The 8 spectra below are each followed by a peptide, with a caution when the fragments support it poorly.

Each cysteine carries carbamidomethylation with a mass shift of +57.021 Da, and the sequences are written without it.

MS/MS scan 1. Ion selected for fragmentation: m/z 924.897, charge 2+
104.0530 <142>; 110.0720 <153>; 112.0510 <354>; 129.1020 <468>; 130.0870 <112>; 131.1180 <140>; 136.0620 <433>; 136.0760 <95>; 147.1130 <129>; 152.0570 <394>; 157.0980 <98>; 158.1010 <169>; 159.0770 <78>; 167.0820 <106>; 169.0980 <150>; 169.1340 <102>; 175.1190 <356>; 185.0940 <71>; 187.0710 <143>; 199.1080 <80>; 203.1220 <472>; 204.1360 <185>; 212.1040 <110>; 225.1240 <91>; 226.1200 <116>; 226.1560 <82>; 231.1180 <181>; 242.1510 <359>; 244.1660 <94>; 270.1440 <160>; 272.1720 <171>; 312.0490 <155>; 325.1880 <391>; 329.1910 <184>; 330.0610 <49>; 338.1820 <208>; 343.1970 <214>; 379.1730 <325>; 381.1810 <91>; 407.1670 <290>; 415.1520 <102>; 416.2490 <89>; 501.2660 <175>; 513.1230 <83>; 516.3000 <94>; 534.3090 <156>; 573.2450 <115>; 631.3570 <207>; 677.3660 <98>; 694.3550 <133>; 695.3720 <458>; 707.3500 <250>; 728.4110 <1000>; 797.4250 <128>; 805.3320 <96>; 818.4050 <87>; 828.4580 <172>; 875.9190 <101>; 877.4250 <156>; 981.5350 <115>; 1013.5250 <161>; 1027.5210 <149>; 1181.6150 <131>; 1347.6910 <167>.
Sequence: MVSTGTM[Oxidation]TES[Phospho]PPPVYR
Probability correct: 0.95
Matched peaks: 104.0530 is immonium M; 136.0760 is immonium Y; 175.1190 is y(1); 203.1220 is a(2); 231.1180 is b(2); 338.1820 is y(2); 534.3090 is y(4); 631.3570 is y(5); 728.4110 is y(6); 797.4250 is y(7)-H3PO4; 875.9190 is parent-H3PO4^2; 1027.5210 is y(9)-H3PO4

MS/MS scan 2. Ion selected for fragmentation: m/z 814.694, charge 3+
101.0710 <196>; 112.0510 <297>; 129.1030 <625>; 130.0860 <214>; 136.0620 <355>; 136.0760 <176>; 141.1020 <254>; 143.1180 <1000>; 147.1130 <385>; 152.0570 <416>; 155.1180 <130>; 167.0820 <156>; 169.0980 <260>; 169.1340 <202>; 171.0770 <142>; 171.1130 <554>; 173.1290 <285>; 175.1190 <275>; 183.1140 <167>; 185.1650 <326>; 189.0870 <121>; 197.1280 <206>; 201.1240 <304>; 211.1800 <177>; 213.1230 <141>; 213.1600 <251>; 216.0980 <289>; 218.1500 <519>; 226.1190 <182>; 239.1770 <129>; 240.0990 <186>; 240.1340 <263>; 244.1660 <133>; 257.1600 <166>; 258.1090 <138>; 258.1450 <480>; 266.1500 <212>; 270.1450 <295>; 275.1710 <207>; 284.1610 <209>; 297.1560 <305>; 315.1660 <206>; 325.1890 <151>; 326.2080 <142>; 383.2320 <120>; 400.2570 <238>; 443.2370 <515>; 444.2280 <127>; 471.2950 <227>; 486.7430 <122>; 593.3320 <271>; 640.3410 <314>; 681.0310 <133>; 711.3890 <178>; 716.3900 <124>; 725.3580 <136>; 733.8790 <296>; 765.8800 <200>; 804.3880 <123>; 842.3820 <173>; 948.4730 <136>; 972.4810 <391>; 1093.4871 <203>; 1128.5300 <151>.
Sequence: GLSGLSQSNDASVSS[Phospho]PAAERDDAK
Probability correct: 0.70
Other possibilities: GLSGLSQSNDASVS[Phospho]SPAAERDDAK [0.15]
Matched peaks (top candidate): 101.0710 is immonium Q; 129.1030 is y(1)-H2O; 130.0860 is y(1)-NH3; 143.1180 is a(2); 147.1130 is y(1); 171.1130 is b(2); 201.1240 is y(2)-NH3; 218.1500 is y(2); 240.1340 is b(3)-H2O; 258.1450 is b(3); 297.1560 is b(4)-H2O; 315.1660 is b(4); 486.7430 is y(9)^2; 804.3880 is y(7); 972.4810 is y(9); 1128.5300 is y(11)-H3PO4

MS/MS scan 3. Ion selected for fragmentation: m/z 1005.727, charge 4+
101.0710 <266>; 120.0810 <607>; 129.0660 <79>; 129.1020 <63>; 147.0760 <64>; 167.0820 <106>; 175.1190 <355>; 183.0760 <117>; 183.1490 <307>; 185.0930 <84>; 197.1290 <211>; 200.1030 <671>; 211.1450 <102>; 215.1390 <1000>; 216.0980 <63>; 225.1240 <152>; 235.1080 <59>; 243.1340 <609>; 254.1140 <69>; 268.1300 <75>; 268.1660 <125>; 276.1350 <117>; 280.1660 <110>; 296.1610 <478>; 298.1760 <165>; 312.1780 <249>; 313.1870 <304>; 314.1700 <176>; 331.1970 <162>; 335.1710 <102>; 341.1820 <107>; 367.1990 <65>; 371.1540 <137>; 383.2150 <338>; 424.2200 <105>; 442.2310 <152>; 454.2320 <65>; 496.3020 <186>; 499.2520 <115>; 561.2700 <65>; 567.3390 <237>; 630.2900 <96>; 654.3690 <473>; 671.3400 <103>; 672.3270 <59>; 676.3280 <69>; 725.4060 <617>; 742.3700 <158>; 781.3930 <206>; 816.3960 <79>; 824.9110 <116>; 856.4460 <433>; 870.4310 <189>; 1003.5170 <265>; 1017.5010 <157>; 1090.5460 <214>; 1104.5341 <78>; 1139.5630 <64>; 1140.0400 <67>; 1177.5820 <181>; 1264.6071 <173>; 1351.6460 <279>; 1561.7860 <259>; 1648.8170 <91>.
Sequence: EIAQPTGDKTAAQFSVS[Phospho]PSTFQSPISSSSFMASALAHR
Probability correct: 0.45
Other possibilities: EIAQPTGDKT[Phospho]AAQFSVSPSTFQSPISSSSFMASALAHR [0.15]; EIAQPTGDKTAAQFSVSPS[Phospho]TFQSPISSSSFMASALAHR [0.10]; EIAQPT[Phospho]GDKTAAQFSVSPSTFQSPISSSSFMASALAHR [0.10]
Matched peaks (top candidate): 101.0710 is immonium Q; 120.0810 is immonium F; 167.0820 is internal PS-H2O; 175.1190 is y(1); 183.1490 is internal PI-CO; 185.0930 is internal PS; 200.1030 is internal AQ; 211.1450 is internal PI; 215.1390 is a(2); 216.0980 is internal QS; 225.1240 is b(2)-H2O; 235.1080 is internal FS; 243.1340 is b(2); 276.1350 is internal QF; 280.1660 is internal SPI-H2O; 296.1610 is b(3)-H2O; 298.1760 is internal SPI; 312.1780 is y(2); 313.1870 is internal IAQ; 314.1700 is b(3); 371.1540 is internal PTGD; 383.2150 is y(3); 424.2200 is b(4)-H2O; 442.2310 is b(4); 496.3020 is y(4); 499.2520 is internal PTGDK; 561.2700 is internal PSTFQ; 567.3390 is y(5); 654.3690 is y(6); 676.3280 is y(13)^2; 725.4060 is y(7); 781.3930 is y(15)^2; 816.3960 is y(16)-NH3^2; 824.9110 is y(16)^2; 856.4460 is y(8); 1003.5170 is y(9); 1090.5460 is y(10); 1139.5630 is y(22)-H3PO4^2; 1177.5820 is y(11); 1264.6071 is y(12); 1351.6460 is y(13); 1561.7860 is y(15); 1648.8170 is y(16)

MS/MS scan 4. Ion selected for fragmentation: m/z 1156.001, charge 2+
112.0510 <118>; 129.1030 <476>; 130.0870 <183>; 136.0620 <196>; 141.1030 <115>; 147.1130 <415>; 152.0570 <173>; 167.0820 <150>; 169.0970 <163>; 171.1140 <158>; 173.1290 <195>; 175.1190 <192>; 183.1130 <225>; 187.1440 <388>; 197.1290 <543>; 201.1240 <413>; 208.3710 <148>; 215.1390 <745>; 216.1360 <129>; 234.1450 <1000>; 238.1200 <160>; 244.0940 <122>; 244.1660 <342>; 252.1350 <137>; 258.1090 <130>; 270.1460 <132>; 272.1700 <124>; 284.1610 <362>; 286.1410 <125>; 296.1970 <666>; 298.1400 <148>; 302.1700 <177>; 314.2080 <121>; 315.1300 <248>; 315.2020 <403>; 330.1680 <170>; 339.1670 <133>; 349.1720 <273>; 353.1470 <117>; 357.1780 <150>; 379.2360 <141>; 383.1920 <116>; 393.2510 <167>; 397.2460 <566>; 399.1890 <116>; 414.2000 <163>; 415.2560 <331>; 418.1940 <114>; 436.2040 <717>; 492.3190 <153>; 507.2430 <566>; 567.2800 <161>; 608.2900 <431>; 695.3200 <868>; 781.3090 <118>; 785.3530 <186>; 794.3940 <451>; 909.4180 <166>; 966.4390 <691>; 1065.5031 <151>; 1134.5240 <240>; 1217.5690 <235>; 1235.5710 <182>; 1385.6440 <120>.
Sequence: LTVTLDS[Phospho]PATS[Phospho]VGDVSTASDSK
Probability correct: 0.90
Other possibilities: LTVTLDS[Phospho]PAT[Phospho]SVGDVSTASDSK [0.10]
Matched peaks (top candidate): 129.1030 is y(1)-H2O; 130.0870 is y(1)-NH3; 141.1030 is internal PA-CO; 147.1130 is y(1); 169.0970 is internal PA; 173.1290 is internal TV-CO; 183.1130 is internal TV-H2O; 187.1440 is a(2); 197.1290 is b(2)-H2O; 201.1240 is internal TV; 215.1390 is b(2); 216.1360 is y(2)-H2O; 234.1450 is y(2); 252.1350 is internal PAT-H2O; 270.1460 is internal PAT; 284.1610 is internal TVT-H2O; 296.1970 is b(3)-H2O; 302.1700 is internal TVT; 314.2080 is b(3); 330.1680 is internal TLD; 349.1720 is y(3); 397.2460 is b(4)-H2O; 415.2560 is b(4); 418.1940 is y(4)-H2O; 436.2040 is y(4); 507.2430 is y(5); 608.2900 is y(6); 695.3200 is y(7); 794.3940 is y(8); 909.4180 is y(9); 966.4390 is y(10); 1065.5031 is y(11); 1134.5240 is y(12)-H3PO4; 1235.5710 is y(13)-H3PO4

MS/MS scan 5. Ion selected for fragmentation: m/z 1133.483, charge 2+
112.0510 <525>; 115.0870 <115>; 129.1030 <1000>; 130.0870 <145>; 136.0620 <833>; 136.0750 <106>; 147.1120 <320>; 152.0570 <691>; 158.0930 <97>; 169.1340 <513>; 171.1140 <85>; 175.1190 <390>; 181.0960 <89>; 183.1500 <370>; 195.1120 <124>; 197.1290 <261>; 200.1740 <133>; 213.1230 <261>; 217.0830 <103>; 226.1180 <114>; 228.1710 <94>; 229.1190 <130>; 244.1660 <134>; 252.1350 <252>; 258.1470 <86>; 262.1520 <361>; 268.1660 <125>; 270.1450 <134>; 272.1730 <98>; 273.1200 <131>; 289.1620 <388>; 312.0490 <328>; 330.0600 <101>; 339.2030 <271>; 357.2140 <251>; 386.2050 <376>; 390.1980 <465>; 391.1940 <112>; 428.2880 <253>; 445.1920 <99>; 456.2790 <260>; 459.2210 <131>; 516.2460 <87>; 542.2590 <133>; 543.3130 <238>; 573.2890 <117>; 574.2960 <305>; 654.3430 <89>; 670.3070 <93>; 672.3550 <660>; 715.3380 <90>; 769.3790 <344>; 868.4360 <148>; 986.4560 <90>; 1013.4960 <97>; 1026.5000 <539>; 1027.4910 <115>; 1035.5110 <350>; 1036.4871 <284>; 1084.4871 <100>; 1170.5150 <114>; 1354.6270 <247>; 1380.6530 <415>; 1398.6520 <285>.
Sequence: KVEVSEPLSGSES[Phospho]AGATS[Phospho]GGEK
Probability correct: 0.45
Other possibilities: KVEVSEPLSGS[Phospho]ESAGATS[Phospho]GGEK [0.15]; KVEVSEPLS[Phospho]GSESAGATS[Phospho]GGEK [0.10]; KVEVSEPLSGSESAGAT[Phospho]S[Phospho]GGEK [0.10]
Matched peaks (top candidate): 129.1030 is y(1)-H2O; 130.0870 is y(1)-NH3; 147.1120 is y(1); 200.1740 is a(2); 228.1710 is b(2); 258.1470 is y(2)-H2O; 339.2030 is b(3)-H2O; 357.2140 is b(3); 390.1980 is y(4); 428.2880 is a(4); 445.1920 is internal EVSE; 456.2790 is b(4); 459.2210 is y(5)-H3PO4; 543.3130 is b(5); 654.3430 is b(6)-H2O; 672.3550 is b(6); 1084.4871 is parent-H3PO4^2

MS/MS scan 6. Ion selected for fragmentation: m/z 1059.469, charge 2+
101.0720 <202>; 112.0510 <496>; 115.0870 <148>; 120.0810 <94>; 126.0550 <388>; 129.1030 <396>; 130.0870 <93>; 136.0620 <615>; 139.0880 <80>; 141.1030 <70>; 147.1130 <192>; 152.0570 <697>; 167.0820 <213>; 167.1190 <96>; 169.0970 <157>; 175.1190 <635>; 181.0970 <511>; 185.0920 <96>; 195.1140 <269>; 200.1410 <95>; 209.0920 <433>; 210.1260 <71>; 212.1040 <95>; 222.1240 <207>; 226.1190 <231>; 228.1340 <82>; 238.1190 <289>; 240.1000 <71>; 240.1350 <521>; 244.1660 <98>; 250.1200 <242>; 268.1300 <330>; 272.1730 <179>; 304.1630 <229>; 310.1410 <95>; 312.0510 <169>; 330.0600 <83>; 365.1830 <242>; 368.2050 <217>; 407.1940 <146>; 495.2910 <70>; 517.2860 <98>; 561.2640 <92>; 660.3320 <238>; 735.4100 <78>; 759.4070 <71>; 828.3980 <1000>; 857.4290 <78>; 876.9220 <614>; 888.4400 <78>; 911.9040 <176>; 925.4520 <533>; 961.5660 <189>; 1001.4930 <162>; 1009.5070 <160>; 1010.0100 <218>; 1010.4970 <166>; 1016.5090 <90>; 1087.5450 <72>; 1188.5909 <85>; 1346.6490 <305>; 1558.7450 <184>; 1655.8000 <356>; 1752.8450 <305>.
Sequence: S[Phospho]TPPPPDSATAQEVVQEER
Probability correct: 0.70
Other possibilities: ST[Phospho]PPPPDSATAQEVVQEER [0.30]
Matched peaks (top candidate): 101.0720 is immonium Q; 175.1190 is y(1); 268.1300 is b(3)-H3PO4; 304.1630 is y(2); 310.1410 is internal PPD; 365.1830 is b(4)-H3PO4; 407.1940 is internal PPPD; 561.2640 is y(4); 660.3320 is y(5); 759.4070 is y(6); 828.3980 is y(15)^2; 876.9220 is y(16)^2; 888.4400 is y(7); 925.4520 is y(17)^2; 1010.4970 is parent-H3PO4^2; 1016.5090 is y(8); 1087.5450 is y(9); 1188.5909 is y(10); 1346.6490 is y(12); 1558.7450 is y(14); 1655.8000 is y(15); 1752.8450 is y(16)

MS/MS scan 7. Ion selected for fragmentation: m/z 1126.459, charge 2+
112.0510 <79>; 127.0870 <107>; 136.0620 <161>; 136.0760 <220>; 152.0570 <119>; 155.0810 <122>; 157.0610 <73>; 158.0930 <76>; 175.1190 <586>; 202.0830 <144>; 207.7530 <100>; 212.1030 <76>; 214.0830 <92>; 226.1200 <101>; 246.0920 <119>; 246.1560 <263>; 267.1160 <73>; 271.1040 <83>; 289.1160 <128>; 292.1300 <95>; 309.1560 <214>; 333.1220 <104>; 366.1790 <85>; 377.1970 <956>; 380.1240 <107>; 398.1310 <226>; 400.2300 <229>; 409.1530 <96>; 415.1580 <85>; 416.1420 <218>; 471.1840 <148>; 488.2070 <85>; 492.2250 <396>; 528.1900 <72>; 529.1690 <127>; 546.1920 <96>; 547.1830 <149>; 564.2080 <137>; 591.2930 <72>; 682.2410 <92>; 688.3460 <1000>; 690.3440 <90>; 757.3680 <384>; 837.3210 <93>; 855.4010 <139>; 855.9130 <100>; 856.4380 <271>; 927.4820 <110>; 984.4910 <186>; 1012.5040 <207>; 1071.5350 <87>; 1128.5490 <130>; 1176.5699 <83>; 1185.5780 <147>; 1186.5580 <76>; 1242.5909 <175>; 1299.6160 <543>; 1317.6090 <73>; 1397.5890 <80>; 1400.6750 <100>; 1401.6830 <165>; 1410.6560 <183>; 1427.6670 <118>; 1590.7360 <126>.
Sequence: GSSSNMYQGGGGSGAVS[Phospho]PVDMAR
Probability correct: 0.99
Matched peaks: 136.0760 is immonium Y; 158.0930 is y(1)-NH3; 175.1190 is y(1); 202.0830 is internal SN; 214.0830 is b(3)-H2O; 246.0920 is internal NM; 246.1560 is y(2); 271.1040 is internal SSN-H2O; 289.1160 is internal SSN; 292.1300 is internal YQ; 333.1220 is internal SNM; 377.1970 is y(3); 409.1530 is internal NMY; 415.1580 is b(5)-H2O; 416.1420 is b(5)-NH3; 492.2250 is y(4); 547.1830 is b(6)-NH3; 564.2080 is b(6); 591.2930 is y(5); 688.3460 is y(6); 757.3680 is y(7)-H3PO4; 837.3210 is b(8)-H2O; 856.4380 is y(8)-H3PO4; 927.4820 is y(9)-H3PO4; 984.4910 is y(10)-H3PO4; 1071.5350 is y(11)-H3PO4; 1128.5490 is y(12)-H3PO4; 1185.5780 is y(13)-H3PO4; 1242.5909 is y(14)-H3PO4; 1299.6160 is y(15)-H3PO4; 1397.5890 is b(16); 1427.6670 is y(16)-H3PO4; 1590.7360 is y(17)-H3PO4

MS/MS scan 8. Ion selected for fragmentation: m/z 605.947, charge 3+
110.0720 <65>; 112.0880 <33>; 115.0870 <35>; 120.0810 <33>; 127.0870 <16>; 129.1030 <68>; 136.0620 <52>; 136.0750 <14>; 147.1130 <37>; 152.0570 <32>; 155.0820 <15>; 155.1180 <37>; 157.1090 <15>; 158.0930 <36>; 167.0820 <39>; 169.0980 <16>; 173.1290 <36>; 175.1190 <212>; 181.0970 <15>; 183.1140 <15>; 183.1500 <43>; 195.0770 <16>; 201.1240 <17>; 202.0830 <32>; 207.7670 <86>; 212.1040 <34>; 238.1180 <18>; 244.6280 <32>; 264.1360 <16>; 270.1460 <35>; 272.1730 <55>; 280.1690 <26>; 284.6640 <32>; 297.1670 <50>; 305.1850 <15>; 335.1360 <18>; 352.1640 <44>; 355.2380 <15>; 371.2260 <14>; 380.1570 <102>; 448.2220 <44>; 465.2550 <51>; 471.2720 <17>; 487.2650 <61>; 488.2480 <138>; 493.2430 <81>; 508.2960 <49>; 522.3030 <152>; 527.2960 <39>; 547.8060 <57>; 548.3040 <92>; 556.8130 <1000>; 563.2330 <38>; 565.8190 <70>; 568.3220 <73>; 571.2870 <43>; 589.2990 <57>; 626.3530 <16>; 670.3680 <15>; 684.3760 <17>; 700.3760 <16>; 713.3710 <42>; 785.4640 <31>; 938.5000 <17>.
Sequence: NTLHS[Phospho]PTEGPLTPSER
Probability correct: 0.40
Other possibilities: NTLHSPTEGPLT[Phospho]PSER [0.40]; NTLHSPT[Phospho]EGPLTPSER [0.05]
Matched peaks (top candidate): 110.0720 is immonium H; 112.0880 is immonium R-NH3; 157.1090 is y(1)-H2O; 158.0930 is y(1)-NH3; 175.1190 is y(1); 244.6280 is y(4)^2; 488.2480 is y(4); 493.2430 is y(9)^2; 571.2870 is y(5)-H2O; 589.2990 is y(5); 684.3760 is y(6)-H2O

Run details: The biological source of the sample is Neurospora crassa. For digestion, trypsin was used. Spectra were acquired on Q Exactive.